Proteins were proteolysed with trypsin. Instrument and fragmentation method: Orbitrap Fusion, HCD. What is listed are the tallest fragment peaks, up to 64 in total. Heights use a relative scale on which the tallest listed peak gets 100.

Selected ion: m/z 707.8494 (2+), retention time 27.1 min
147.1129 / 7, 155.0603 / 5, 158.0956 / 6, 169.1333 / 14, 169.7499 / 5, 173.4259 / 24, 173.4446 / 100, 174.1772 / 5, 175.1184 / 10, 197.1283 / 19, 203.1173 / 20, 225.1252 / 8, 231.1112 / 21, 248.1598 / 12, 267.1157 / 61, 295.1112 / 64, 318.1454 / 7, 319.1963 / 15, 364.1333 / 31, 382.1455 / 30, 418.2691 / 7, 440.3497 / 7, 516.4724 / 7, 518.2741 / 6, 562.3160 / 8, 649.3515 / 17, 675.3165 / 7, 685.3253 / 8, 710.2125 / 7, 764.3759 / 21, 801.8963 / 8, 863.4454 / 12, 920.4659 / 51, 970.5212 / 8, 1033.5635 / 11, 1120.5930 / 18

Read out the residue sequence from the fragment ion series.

The precursor m/z of 707.8494 at charge 2+ translates to a neutral mass of 1413.684 Da.

y ladder as read from the C-terminus, with water plus a proton (19.018) as the base:
y1 147.1129: +128.0951 = K
y2 248.1598: +101.0469 = T
y3 319.1963: +71.0365 = A
y4 418.2691: +99.0728 = V
y6 562.3160: +144.0469 = a gap that could be G + S
y7 649.3515: +87.0355 = S
y8 764.3759: +115.0244 = D
y9 863.4454: +99.0695 = V
y10 920.4659: +57.0205 = G
y11 1033.5635: +113.0976 = L/I
y12 1120.5930: +87.0295 = S
Mass difference, last y ion to MH+: 294.10 = a gap that could be F + M(+15.99), or M + Y

The b-ion series, read from the N-terminus, with a start of 1.007 (one proton):
b2 295.1112: +294.1039 = a gap that could be F + M(+15.99), or M + Y
b3 382.1455: +87.0343 = S

Reading, N- to C-terminus: [294.1039 Da]SLGVDS[144.0469 Da]VATK (unresolved stretches are given as masses). Leu and Ile weigh the same, so both are written L.

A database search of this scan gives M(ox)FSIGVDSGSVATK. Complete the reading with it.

M(ox)F accounts for the 294.1039 gap (calc. 294.104).
GS accounts for the 144.0469 gap (calc. 144.053).
Whole peptide: calculated 1413.681 Da, measured 1413.684.

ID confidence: very strong
Peaks accounted for: {"y1": 147.1129, "b2-CH4SO": 231.1112, "y2": 248.1598, "a2": 267.1157, "b2": 295.1112, "b3-CH4SO": 318.1454, "y3": 319.1963, "b3-H2O": 364.1333, "b3": 382.1455, "y4": 418.2691, "y6": 562.3160, "y7": 649.3515, "y8": 764.3759, "y9": 863.4454, "y10": 920.4659, "y11": 1033.5635, "y12": 1120.5930}